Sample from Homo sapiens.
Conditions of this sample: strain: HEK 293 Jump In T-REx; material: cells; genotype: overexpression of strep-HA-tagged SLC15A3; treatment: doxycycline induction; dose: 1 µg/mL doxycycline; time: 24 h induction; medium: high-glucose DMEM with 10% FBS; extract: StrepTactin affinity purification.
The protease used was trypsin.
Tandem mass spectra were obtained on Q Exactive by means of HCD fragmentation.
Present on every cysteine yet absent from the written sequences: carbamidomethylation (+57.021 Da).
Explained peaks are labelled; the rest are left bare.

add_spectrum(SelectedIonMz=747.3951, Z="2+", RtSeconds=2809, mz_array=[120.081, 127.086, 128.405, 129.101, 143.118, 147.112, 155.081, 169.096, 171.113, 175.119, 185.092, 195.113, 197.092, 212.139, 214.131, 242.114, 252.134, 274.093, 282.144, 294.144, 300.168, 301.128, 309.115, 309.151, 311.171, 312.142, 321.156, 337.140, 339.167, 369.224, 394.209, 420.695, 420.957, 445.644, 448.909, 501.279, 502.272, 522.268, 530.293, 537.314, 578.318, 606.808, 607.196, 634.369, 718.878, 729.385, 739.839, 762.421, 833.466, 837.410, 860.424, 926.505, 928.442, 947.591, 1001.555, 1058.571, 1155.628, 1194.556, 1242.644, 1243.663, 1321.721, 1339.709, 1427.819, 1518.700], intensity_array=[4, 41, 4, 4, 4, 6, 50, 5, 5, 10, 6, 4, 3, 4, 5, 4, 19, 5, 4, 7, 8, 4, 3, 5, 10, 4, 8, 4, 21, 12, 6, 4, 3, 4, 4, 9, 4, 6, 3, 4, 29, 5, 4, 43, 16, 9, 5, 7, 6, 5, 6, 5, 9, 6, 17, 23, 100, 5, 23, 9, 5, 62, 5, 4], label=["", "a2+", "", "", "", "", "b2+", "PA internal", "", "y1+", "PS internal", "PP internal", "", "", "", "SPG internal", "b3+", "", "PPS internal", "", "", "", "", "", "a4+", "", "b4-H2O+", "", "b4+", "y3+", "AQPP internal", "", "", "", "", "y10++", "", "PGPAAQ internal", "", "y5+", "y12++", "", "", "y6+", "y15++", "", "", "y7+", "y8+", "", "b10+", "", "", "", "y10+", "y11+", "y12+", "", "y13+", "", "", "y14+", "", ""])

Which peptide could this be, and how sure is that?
{"GPPSPGPAAQPPAPPR": 0.99}

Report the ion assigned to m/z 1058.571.
That peak, m/z 1058.571, is y11+: the last 11 residues (GPAAQPPAPPR), charge 1+.

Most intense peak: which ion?
m/z 1155.628 represents y12+, namely the last 12 residues (PGPAAQPPAPPR), charge 1+.

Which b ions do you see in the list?
b2, b3, b4 and b10.

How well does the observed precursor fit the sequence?
The calculated m/z is 747.3966, so the error is -2.0 ppm.